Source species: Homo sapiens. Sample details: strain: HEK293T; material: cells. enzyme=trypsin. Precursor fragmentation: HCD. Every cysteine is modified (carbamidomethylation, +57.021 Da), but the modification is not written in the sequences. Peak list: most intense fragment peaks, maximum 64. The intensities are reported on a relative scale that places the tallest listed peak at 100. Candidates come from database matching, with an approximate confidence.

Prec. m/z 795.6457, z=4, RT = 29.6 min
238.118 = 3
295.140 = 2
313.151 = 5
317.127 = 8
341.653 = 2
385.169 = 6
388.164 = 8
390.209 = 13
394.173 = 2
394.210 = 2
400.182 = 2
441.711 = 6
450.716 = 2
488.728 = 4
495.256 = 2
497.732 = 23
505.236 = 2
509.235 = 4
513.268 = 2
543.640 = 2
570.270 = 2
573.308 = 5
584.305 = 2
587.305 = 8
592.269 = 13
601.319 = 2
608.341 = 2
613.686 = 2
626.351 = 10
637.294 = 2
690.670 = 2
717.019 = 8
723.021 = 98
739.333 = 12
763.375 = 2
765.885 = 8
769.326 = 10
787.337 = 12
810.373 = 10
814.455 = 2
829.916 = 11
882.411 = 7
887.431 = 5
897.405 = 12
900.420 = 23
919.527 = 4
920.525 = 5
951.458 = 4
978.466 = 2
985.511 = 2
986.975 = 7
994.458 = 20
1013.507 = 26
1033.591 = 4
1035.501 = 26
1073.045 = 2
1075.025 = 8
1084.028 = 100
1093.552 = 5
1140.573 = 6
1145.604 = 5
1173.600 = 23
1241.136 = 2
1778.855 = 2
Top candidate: MGQAPSQSLLPPAQDQPRSPVPSAFSDQSR
Confidence: confident
Other candidates: none in contention
Mods: none | Calculated monoisotopic mass: 3178.5466 Da | Precursor mass error: +2.2 ppm | Explained intensity: 83% | Protein match: Serine/arginine repetitive matrix protein 2 (SRRM2, Q9UQ35) | Location: 2431-2460 | Order not fixed by the main ion series: M1-Q3, P5-S8, P17-V21, Q28-R30
Peak annotations: [(1084.028, "y20^2"), (723.021, "y20^3"), (1013.507, "b10"), (1035.501, "y19^2"), (900.420, "b9"), (497.732, "y9^2"), (994.458, "y9"), (592.269, "y5"), (390.209, "y3"), (897.405, "y8"), (787.337, "b8"), (739.333, "y6"), (829.916, "y15^2"), (810.373, "y7"), (769.326, "b8-H2O"), (626.351, "int PSQSLL"), (765.885, "y14^2"), (388.164, "b4"), (317.127, "b3"), (1075.025, "y20-H2O^2"), (986.975, "y18^2"), (882.411, "b9-H2O"), (1140.573, "y21^2"), (1093.552, "b21^2"), (887.431, "y16^2"), (313.151, "int PSQ"), (509.235, "int PPAQD"), (488.728, "y9-H2O^2"), (951.458, "y17^2"), (513.268, "int PSQSL"), (637.294, "int PPAQDQ"), (295.140, "int PSQ-H2O"), (505.236, "y4"), (985.511, "a10"), (690.670, "y19^3"), (400.182, "int PSQS"), (978.466, "y18-NH3^2"), (394.210, "int PPAQ")]